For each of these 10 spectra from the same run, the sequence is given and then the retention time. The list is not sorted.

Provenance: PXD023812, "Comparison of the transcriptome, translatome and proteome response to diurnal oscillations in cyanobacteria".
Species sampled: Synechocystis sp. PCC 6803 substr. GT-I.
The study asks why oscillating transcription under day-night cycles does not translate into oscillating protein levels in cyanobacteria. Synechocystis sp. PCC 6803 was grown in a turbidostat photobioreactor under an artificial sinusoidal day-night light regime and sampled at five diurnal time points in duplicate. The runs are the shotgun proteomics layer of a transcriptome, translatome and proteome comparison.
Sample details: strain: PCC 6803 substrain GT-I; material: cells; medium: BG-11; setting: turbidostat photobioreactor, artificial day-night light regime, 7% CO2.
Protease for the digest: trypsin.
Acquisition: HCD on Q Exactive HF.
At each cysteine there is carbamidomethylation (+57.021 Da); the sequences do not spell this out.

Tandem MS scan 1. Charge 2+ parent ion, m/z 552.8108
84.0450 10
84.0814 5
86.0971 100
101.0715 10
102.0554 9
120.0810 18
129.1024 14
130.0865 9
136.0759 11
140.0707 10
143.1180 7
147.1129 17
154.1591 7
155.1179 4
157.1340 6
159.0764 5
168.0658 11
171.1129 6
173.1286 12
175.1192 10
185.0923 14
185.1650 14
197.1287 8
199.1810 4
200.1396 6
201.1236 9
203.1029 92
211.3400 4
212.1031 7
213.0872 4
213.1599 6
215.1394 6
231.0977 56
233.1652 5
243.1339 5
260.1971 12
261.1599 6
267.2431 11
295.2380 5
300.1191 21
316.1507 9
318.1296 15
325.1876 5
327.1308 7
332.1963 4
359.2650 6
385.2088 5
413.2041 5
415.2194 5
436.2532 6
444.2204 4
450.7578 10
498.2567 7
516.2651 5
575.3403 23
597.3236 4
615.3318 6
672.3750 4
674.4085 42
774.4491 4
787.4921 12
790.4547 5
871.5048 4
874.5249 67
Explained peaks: imm. L/I at 86.0971, a2+ at 203.1029, y8+ at 874.5249, b2+ at 231.0977, y6+ at 674.4085, y5+ at 575.3403, b3-H2O+ at 300.1191, y1+ at 147.1129, b3+ at 318.1296, internal IV-CO at 185.1650, y1-H2O+ at 129.1024, y2+ at 260.1971, internal SI-CO at 173.1286, y7+ at 787.4921, imm. E-H2O at 84.0450, internal VSE at 316.1507, internal SI at 201.1236, y1-NH3+ at 130.0865, imm. E at 102.0554, internal IV at 213.1599, y3+ at 359.2650, b4-H2O+ at 413.2041, imm. K-NH3 at 84.0814, internal VSEV at 415.2194, b2-H2O+ at 213.0872
Peptide call: TESIVSEVLK (prob. 99%)
Retention time: 44.7 min

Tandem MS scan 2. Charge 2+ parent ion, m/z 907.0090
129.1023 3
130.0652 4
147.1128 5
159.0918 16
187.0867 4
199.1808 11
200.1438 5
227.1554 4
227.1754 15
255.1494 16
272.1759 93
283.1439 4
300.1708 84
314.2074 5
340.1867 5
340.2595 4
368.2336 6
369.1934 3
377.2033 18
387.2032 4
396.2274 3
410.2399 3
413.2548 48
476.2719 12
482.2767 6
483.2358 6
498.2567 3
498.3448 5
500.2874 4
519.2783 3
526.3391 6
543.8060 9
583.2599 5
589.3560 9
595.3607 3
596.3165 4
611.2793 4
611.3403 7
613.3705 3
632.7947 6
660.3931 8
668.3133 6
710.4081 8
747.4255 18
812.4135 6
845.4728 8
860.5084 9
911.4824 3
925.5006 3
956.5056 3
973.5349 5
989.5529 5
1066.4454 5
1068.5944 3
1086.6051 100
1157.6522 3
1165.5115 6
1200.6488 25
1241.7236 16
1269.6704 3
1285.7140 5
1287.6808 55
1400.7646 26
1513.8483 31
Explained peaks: y10+ at 1086.6051, a2+ at 272.1759, b2+ at 300.1708, y12+ at 1287.6808, b3+ at 413.2548, y14+ at 1513.8483, y13+ at 1400.7646, y11+ at 1200.6488, y7+ at 747.4255, y3+ at 377.2033, imm. W at 159.0918, internal IL at 227.1754, y4+ at 476.2719, internal IL-CO at 199.1808, y10++ at 543.8060, y5+ at 589.3560, y8+ at 860.5084, y6+ at 660.3931, internal PELSAL at 611.3403, b4+ at 526.3391, y9+ at 989.5529, internal LLS at 314.2074, internal PEL at 340.1867, y1+ at 147.1128, a4+ at 498.3448, internal ILL at 340.2595, b5+ at 613.3705, y12-H2O+ at 1269.6704, internal PELSA at 498.2567, y10-H2O+ at 1068.5944, b5-H2O+ at 595.3607, y1-H2O+ at 129.1023
Peptide call: WILLSNPELSALVTEK (prob. 99%)
Retention time: 64.5 min

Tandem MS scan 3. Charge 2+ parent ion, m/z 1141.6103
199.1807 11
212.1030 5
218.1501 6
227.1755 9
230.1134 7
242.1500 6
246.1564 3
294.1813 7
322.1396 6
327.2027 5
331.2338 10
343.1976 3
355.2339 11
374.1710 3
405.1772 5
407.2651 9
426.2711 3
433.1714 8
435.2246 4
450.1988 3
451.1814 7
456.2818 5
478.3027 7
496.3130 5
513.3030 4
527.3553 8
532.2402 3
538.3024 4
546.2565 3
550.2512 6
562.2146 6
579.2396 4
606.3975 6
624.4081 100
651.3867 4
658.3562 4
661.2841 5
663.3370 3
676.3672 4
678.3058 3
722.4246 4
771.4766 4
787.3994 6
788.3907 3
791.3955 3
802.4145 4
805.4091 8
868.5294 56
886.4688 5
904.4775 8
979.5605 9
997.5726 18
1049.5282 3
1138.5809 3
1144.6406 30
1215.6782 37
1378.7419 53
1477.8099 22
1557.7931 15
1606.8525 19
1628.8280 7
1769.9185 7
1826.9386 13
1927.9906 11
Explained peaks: y6+ at 624.4081, y8+ at 868.5294, y12+ at 1378.7419, y11+ at 1215.6782, y10+ at 1144.6406, y13+ at 1477.8099, y14+ at 1606.8525, y9+ at 997.5726, y16+ at 1826.9386, a2+ at 199.1807, b3+ at 355.2339, y17+ at 1927.9906, y3+ at 331.2338, b2+ at 227.1755, internal PPVL at 407.2651, y9-H2O+ at 979.5605, b7+ at 805.4091, y5+ at 527.3553, b8+ at 904.4775, y15+ at 1769.9185, internal PPV at 294.1813, internal PPVLA at 478.3027, internal QT at 230.1134, internal TGYE at 451.1814, b7-H2O+ at 787.3994, internal TGY at 322.1396, internal LQ at 242.1500, y2+ at 218.1501, b8-H2O+ at 886.4688, internal QT-H2O at 212.1030, b4+ at 456.2818, b6+ at 676.3672, internal PFPPVL at 651.3867, b5+ at 513.3030, y7+ at 771.4766, internal PFPPV at 538.3024, b6-H2O+ at 658.3562, internal QTGY at 450.1988, internal LQT at 343.1976, b10+ at 1138.5809, b9-H2O+ at 1049.5282, internal FEP at 374.1710
Peptide call: LLQTGYEVYAFEPFPPVLAK (prob. 99%)
Retention time: 66.0 min

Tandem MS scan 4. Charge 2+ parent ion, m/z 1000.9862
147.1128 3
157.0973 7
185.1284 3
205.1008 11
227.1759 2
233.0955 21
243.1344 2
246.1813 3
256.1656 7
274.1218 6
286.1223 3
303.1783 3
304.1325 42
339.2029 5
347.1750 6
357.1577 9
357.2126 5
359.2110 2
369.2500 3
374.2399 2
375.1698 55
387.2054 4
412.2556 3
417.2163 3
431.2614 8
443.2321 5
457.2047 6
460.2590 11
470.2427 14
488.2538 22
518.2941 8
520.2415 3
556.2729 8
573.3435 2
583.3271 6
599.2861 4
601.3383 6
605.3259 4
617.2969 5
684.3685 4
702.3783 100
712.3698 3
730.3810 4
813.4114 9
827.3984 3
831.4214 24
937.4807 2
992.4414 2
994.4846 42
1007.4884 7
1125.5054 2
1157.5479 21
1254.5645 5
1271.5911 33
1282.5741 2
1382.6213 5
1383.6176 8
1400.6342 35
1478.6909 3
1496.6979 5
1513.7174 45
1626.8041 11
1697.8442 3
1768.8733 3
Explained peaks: y7+ at 702.3783, b4+ at 375.1698, y13+ at 1513.7174, b3+ at 304.1325, y9+ at 994.4846, y12+ at 1400.6342, y11+ at 1271.5911, y8+ at 831.4214, b5+ at 488.2538, y10+ at 1157.5479, b2+ at 233.0955, b5-H2O+ at 470.2427, a2+ at 205.1008, y14+ at 1626.8041, a5+ at 460.2590, b4-H2O+ at 357.1577, y8-H2O+ at 813.4114, internal PSSGQV at 556.2729, y12-NH3+ at 1383.6176, y4+ at 431.2614, y5+ at 518.2941, internal AAI at 256.1656, b9+ at 1007.4884, internal PSSGQ at 457.2047, a4+ at 347.1750, b6+ at 601.3383, internal MAA at 274.1218, b6-H2O+ at 583.3271, y12-H2O+ at 1382.6213, y13-NH3+ at 1496.6979, y11-NH3+ at 1254.5645, y3-NH3+ at 357.2126, y7-H2O+ at 684.3685, y6+ at 605.3259, b7+ at 730.3810, internal MAAI at 387.2054, y2+ at 246.1813, b3-H2O+ at 286.1223, y15+ at 1697.8442, y1+ at 147.1128, b7-H2O+ at 712.3698, internal AI at 185.1284, b8-NH3+ at 827.3984, y16+ at 1768.8733, internal LENY at 520.2415, internal AAIL at 369.2500, internal LE at 243.1344, a6+ at 573.3435, y3+ at 374.2399, b11-NH3+ at 1282.5741, internal IL at 227.1759
Peptide call: TMAAILENYYEPSSGQVK (prob. 99%)
Retention time: 49.4 min

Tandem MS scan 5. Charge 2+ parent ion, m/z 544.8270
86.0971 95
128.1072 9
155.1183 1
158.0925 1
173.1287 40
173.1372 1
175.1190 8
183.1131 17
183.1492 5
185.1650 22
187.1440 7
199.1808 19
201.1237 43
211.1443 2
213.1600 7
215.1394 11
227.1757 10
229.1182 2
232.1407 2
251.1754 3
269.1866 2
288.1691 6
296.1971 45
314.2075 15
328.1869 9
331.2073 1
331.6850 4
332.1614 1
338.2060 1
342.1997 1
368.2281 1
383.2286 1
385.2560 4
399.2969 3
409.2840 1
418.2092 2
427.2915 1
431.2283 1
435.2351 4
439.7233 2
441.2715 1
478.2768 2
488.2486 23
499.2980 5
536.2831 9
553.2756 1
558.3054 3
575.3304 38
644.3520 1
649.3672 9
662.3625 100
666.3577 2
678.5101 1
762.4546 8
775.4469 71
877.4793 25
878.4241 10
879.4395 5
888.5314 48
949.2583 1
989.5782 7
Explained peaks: y6+ at 662.3625, imm. L/I at 86.0971, y7+ at 775.4469, y8+ at 888.5314, b3-H2O+ at 296.1971, b2+ at 201.1237, a2+ at 173.1287, y5+ at 575.3304, internal LI-CO at 199.1808, b2-H2O+ at 183.1131, b3+ at 314.2075, internal TL at 215.1394, internal LI at 227.1757, y1+ at 175.1190, internal TL-CO at 187.1440, y9+ at 989.5782, y5++ at 288.1691, y6++ at 331.6850, y5-NH3+ at 558.3054, a4+ at 399.2969, y4+ at 478.2768, y2+ at 232.1407, y6-H2O+ at 644.3520, b4+ at 427.2915, internal SPF at 332.1614, internal SPFV at 431.2283, y3+ at 331.2073, y1-NH3+ at 158.0925, b4-H2O+ at 409.2840
Peptide call: VTLISPFVGR (prob. 99%)
Apparently also in the isolation window: VIDLLTPYR/2 at m/z 545.32, with b2+ at 213.1600, b3+ at 328.1869, y3+ at 435.2351, b4+ at 441.2715, y4+ at 536.2831, y5+ at 649.3672, y6+ at 762.4546, y7+ at 877.4793
Retention time: 50.4 min

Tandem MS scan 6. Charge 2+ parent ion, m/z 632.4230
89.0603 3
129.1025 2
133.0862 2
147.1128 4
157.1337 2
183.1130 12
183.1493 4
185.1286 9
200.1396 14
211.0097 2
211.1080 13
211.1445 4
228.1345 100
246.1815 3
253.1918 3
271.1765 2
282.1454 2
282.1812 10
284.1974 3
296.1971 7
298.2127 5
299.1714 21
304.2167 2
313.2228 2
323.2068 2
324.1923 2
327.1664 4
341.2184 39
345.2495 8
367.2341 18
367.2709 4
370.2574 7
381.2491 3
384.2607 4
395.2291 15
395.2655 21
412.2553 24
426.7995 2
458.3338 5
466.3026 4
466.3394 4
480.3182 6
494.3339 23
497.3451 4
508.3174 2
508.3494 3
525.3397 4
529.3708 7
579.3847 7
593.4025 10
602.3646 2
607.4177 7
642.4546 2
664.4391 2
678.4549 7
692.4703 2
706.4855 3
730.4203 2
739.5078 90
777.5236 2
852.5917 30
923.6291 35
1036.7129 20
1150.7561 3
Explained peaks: b2+ at 228.1345, y7+ at 739.5078, b3+ at 341.2184, y9+ at 923.6291, y8+ at 852.5917, b4+ at 412.2553, internal PIALV at 494.3339, internal LALP at 395.2655, internal NLA at 299.1714, y10+ at 1036.7129, b4-NH3+ at 395.2291, a2+ at 200.1396, b2-NH3+ at 211.1080, internal PIALVV at 593.4025, internal ALP at 282.1812, internal LA at 185.1286, y3+ at 345.2495, y5+ at 529.3708, y7++ at 370.2574, y4+ at 458.3338, internal LAL at 298.2127, b5+ at 525.3397, internal LP-CO at 183.1493, y1+ at 147.1128, a4+ at 384.2607, internal LP at 211.1445, a5+ at 497.3451, y2+ at 246.1815, y11+ at 1150.7561, internal ALV at 284.1974, b3-H2O+ at 323.2068, b5-NH3+ at 508.3174, b3-NH3+ at 324.1923, y8++ at 426.7995, internal LA-CO at 157.1337, a3+ at 313.2228, y6+ at 642.4546, y1-H2O+ at 129.1025
Peptide call: LNLALPIALVVK (prob. 99%)
Retention time: 65.6 min

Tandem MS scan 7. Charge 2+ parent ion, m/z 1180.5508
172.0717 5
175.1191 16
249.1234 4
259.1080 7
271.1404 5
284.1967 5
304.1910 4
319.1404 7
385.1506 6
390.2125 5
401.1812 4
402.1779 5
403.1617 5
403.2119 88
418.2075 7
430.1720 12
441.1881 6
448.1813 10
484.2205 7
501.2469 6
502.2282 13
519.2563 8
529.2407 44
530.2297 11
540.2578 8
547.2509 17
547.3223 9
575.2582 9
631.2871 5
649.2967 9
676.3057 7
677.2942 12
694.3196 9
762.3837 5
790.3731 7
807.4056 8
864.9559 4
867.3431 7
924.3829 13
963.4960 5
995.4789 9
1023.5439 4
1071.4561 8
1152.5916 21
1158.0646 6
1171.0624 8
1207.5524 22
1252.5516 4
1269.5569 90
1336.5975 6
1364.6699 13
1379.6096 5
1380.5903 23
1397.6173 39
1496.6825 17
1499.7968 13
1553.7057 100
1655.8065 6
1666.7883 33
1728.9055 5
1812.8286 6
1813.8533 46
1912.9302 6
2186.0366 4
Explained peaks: y14+ at 1553.7057, y11+ at 1269.5569, y3+ at 403.2119, y16+ at 1813.8533, b5-H2O+ at 529.2407, y12+ at 1397.6173, y15+ at 1666.7883, y12-NH3+ at 1380.5903, b5+ at 547.2509, y13+ at 1496.6825, y1+ at 175.1191, y8+ at 924.3829, b6-NH3+ at 677.2942, b4-H2O+ at 430.1720, b5-NH3+ at 530.2297, b4+ at 448.1813, b6+ at 694.3196, y5+ at 575.2582, b7+ at 807.4056, y9+ at 1071.4561, a5+ at 519.2563, b6-H2O+ at 676.3057, internal FGNV at 418.2075, b7-NH3+ at 790.3731, b2-H2O+ at 259.1080, internal FGN at 319.1404, y17+ at 1912.9302, internal GNV at 271.1404, b9+ at 963.4960, internal GN at 172.0717, y12-H2O+ at 1379.6096, a2+ at 249.1234
Peptide call: EFGNVFIGVQPTFGYEGDPMR (prob. 99%)
Retention time: 62.6 min

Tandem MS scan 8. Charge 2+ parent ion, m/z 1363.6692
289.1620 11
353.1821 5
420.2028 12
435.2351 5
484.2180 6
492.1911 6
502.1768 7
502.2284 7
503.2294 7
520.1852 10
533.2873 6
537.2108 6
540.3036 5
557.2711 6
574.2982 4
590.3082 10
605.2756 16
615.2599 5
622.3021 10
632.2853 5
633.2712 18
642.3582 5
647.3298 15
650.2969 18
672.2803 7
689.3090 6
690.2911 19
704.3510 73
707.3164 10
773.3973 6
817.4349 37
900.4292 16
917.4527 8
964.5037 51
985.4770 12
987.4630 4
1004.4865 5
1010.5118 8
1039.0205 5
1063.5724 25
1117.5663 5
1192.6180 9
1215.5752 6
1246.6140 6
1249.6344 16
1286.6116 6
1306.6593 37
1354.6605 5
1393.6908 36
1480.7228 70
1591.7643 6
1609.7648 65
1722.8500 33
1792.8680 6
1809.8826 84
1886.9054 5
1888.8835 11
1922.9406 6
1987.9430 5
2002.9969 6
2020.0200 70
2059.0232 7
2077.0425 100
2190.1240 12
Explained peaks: y21+ at 2077.0425, y18+ at 1809.8826, y7+ at 704.3510, y20+ at 2020.0200, y15+ at 1480.7228, y16+ at 1609.7648, y9+ at 964.5037, y8+ at 817.4349, y13+ at 1306.6593, y14+ at 1393.6908, y17+ at 1722.8500, y10+ at 1063.5724, b7-NH3+ at 690.2911, b6-NH3+ at 633.2712, b6+ at 650.2969, b9-NH3+ at 900.4292, y12+ at 1249.6344, y6+ at 647.3298, y22+ at 2190.1240, y3+ at 420.2028, y2+ at 289.1620, y5+ at 590.3082, b5-NH3+ at 520.1852, a6+ at 622.3021, b7+ at 707.3164, y11+ at 1192.6180, y20++ at 1010.5118, b9+ at 917.4527, y21-H2O+ at 2059.0232, b7-H2O+ at 689.3090, y18-NH3+ at 1792.8680, y16-H2O+ at 1591.7643, b5+ at 537.2108, b12+ at 1246.6140, y4+ at 533.2873, y20-NH3+ at 2002.9969, b6-H2O+ at 632.2853, y21++ at 1039.0205, precursor-H2O++ at 1354.6605, b11+ at 1117.5663, b10+ at 1004.4865, internal PISLE at 540.3036, b10-NH3+ at 987.4630
Peptide call: FGMSNLGPISLESSGGEVFLGGGLMNR (prob. 99%)
Retention time: 67.4 min

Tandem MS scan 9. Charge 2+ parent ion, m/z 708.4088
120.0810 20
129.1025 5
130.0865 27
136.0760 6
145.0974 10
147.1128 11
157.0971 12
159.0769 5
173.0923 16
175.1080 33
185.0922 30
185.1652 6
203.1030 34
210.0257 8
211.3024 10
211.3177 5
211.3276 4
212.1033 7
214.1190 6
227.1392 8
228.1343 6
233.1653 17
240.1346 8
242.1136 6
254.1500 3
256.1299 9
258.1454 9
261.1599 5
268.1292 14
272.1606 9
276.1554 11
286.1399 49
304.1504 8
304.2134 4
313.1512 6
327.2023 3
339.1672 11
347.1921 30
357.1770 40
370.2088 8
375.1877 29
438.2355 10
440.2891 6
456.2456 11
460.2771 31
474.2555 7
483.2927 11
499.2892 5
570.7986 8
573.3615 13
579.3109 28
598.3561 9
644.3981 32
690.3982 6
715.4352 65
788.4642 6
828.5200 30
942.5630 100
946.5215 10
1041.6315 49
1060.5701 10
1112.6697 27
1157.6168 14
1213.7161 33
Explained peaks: y9+ at 942.5630, y7+ at 715.4352, y10+ at 1041.6315, b3-H2O+ at 286.1399, b4-H2O+ at 357.1770, b2+ at 203.1030, a2+ at 175.1080, y12+ at 1213.7161, y6+ at 644.3981, y4+ at 460.2771, b2-H2O+ at 185.0922, y8+ at 828.5200, y3+ at 347.1921, b4+ at 375.1877, y1-NH3+ at 130.0865, y11+ at 1112.6697, internal TA at 173.0923, y5+ at 573.3615, y1+ at 147.1128, y2+ at 276.1554, b5-H2O+ at 456.2456, internal TA-CO at 145.0974, internal TAV at 272.1606, y2-H2O+ at 258.1454, y12-H2O++ at 598.3561, b3+ at 304.1504, internal NLAA at 370.2088, b5+ at 474.2555, internal NL at 228.1343, internal VN at 214.1190, y1-H2O+ at 129.1025, internal VNL at 327.2023, internal TAV-H2O at 254.1500
Peptide call: TTTAVNLAAILAEK (prob. 99%)
Retention time: 53.5 min

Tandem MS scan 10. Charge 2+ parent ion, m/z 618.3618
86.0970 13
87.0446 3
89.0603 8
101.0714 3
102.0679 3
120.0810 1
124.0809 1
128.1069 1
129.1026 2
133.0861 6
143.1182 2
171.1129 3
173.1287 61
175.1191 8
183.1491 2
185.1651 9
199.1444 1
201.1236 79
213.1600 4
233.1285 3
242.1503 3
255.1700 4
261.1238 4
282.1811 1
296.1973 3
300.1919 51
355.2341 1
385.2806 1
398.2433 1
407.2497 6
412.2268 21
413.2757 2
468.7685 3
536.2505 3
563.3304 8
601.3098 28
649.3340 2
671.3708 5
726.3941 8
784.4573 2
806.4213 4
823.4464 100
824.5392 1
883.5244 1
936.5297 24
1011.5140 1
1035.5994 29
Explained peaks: y6+ at 823.4464, b2+ at 201.1236, a2+ at 173.1287, b3+ at 300.1919, y8+ at 1035.5994, y7+ at 936.5297, y6++ at 412.2268, imm. L/I at 86.0970, internal VL-CO at 185.1651, y1+ at 175.1191, y5+ at 726.3941, y4+ at 563.3304, y6-NH3+ at 806.4213, internal VL at 213.1600, internal PY at 261.1238, internal PY-CO at 233.1285, imm. Q at 101.0714, internal QL at 242.1503, y7++ at 468.7685, internal PYFQ at 536.2505, internal PYFQL at 649.3340, b4+ at 413.2757, internal VV at 199.1444, imm. F at 120.0810, a4+ at 385.2806, b3-H2O+ at 282.1811
Peptide call: TVVLPYFQLR (prob. 99%)
Retention time: 56.2 min